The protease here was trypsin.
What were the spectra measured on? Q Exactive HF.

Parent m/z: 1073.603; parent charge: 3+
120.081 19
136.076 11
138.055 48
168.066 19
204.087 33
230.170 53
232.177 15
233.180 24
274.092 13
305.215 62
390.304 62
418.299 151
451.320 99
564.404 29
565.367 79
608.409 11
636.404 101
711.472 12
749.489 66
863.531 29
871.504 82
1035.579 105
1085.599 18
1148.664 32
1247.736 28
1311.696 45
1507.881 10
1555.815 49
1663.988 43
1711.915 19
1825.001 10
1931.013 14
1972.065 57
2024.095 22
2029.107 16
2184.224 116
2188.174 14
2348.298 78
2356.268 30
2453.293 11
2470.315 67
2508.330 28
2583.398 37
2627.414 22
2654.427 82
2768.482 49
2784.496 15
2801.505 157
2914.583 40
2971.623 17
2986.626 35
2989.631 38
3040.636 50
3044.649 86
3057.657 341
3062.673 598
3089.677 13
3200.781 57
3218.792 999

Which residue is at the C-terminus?
K, lysine.

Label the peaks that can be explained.
451.32 y1, 564.40 y2, 711.47 y3, 871.50 y4, 1085.60 y6, 1311.70 y8, 1555.82 y10, 1711.92 y11, 1825.00 y12, 1972.07 y13, 2184.22 y15, 2356.27 y17, 2470.32 y18, 2583.40 y19, 2654.43 y20, 2801.51 y21, 418.30 b1, 565.37 b2, 636.40 b3, 749.49 b4, 863.53 b5, 1035.58 b7, 1148.66 b8, 1247.74 b9, 1507.88 b11, 1663.99 b12, 2348.30 b18, 2508.33 b19, 2768.48 b21, 2453.29 y18-NH3, 2784.50 y21-NH3, 390.30 a1, 608.41 a3, 3218.79 p, 120.08 immonium F, 305.22 cleaved tag

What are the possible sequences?
[TMTpro]-IFAINGDLVFLRPFPEVDC[Carbamidomethyl]FLK[TMTpro]
Estimated confidence: almost certain

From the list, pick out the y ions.
y1, y2, y3, y4, y6, y8, y10, y11, y12, y13, y15, y17, y18, y19, y20 and y21.